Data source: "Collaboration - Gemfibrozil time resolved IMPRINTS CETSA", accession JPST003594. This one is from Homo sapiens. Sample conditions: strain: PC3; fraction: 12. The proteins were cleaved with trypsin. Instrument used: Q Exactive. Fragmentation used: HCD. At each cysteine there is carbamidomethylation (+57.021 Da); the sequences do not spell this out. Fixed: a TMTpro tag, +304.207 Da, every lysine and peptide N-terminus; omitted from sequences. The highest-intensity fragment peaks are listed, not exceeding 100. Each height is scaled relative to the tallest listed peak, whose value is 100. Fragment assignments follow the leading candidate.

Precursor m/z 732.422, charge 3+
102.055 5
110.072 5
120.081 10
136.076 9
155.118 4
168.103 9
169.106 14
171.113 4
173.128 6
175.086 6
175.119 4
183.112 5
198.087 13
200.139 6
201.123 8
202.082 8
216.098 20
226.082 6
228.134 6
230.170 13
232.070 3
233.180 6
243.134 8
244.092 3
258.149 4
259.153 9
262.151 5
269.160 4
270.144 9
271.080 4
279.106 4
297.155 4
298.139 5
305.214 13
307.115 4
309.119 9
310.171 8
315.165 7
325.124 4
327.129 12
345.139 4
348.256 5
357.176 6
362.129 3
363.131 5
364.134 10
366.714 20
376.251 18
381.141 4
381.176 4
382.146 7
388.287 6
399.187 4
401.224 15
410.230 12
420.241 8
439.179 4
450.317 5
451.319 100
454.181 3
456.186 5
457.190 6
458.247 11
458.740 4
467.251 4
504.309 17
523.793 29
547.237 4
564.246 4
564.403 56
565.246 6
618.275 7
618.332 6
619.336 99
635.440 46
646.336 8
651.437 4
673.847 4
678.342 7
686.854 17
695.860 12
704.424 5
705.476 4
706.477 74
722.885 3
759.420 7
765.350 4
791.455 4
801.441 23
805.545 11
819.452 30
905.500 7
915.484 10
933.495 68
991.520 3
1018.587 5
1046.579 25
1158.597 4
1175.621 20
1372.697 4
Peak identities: {"y1": 451.319, "b3": 619.336, "y4": 706.477, "b6": 933.495, "y2": 564.403, "y3": 635.440, "b5": 819.452, "b7": 1046.579, "b5-H2O": 801.441, "internal NT": 216.098, "b8": 1175.621, "b1": 376.251, "b2": 504.309, "internal NT-H2O": 198.087, "cleaved tag": 305.214, "internal ENT-H2O": 327.129, "y5": 805.545, "b6-H2O": 915.484, "internal LE": 243.134, "internal SN": 202.082, "internal LS": 201.123, "a6": 905.500, "internal LSN": 315.165, "internal LS-CO": 173.128, "internal NL": 228.134, "internal QDL": 357.176, "internal NL-CO": 200.139, "internal LS-H2O": 183.112, "Imm-E": 102.055, "a7": 1018.587, "a1": 348.256, "internal LSN-H2O": 297.155, "internal ENT": 345.139, "a5": 791.455, "b8-NH3": 1158.597, "b10-H2O": 1372.697, "internal VA": 171.113, "internal QD": 244.092}
Leading candidate: AQDLSNLENTVAALK
Confidence: 99%
Mods: only the fixed ones
Formula: C83[13C]14H165N21[15N]4O31
Calculated monoisotopic mass: 2194.2454 Da
Share of listed intensity explained: 64%
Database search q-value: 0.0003
Protein: Leucine zipper transcription factor-like protein 1 (LZTFL1, Q9NQ48)
Residues: 205-219
Species: Homo sapiens